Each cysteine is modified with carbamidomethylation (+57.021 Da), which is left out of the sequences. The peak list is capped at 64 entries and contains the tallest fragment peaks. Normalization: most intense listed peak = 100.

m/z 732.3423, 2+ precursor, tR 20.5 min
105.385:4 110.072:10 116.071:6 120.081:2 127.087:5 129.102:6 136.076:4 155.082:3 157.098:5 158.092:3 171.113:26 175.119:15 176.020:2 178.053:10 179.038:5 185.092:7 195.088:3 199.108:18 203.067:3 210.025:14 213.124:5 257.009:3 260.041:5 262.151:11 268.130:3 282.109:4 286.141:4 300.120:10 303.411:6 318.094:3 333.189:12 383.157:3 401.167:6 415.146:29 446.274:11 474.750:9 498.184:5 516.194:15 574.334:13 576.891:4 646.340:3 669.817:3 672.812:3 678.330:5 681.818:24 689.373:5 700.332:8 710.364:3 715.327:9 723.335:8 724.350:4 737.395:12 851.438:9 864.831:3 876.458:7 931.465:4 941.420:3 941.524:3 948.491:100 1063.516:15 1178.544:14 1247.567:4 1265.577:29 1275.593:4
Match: TPSDDPNYQLASR (0.99)
Error: +0.8 ppm
Explained intensity: 74%
Protein match: AMP nucleosidase (NITINOP_0483, A0A0S4KM13)
Position in protein: 95-107
Measured neutral mass: 1462.670 Da
Explained peaks:
| m/z | ion |
|---|---|
| 175.119 | y1 |
| 262.151 | y2 |
| 333.189 | y3 |
| 446.274 | y4 |
| 574.334 | y5 |
| 737.395 | y6 |
| 851.438 | y7 |
| 948.491 | y8 |
| 474.750 | y8++ |
| 1063.516 | y9 |
| 1178.544 | y10 |
| 1265.577 | y11 |
| 681.818 | y12++ |
| 199.108 | b2 |
| 286.141 | b3 |
| 401.167 | b4 |
| 516.194 | b5 |
| 158.092 | y1-NH3 |
| 931.465 | y8-NH3 |
| 1247.567 | y11-H2O |
| 672.812 | y12-H2O++ |
| 268.130 | b3-H2O |
| 383.157 | b4-H2O |
| 498.184 | b5-H2O |
| 171.113 | a2 |
| 723.335 | prec-H2O++ |
| 157.098 | PS-CO internal |
| 185.092 | PS internal |
| 203.067 | SD internal |
| 282.109 | PSD-H2O internal |
| 300.120 | PSD internal |
| 318.094 | SDD internal |
| 415.146 | PSDD internal |
| 136.076 | Imm-Y |

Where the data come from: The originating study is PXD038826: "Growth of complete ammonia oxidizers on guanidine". The analysed material came from Candidatus Nitrospira inopinata. The peptides come from proteins digested with trypsin. Acquired on Q Exactive HF with HCD.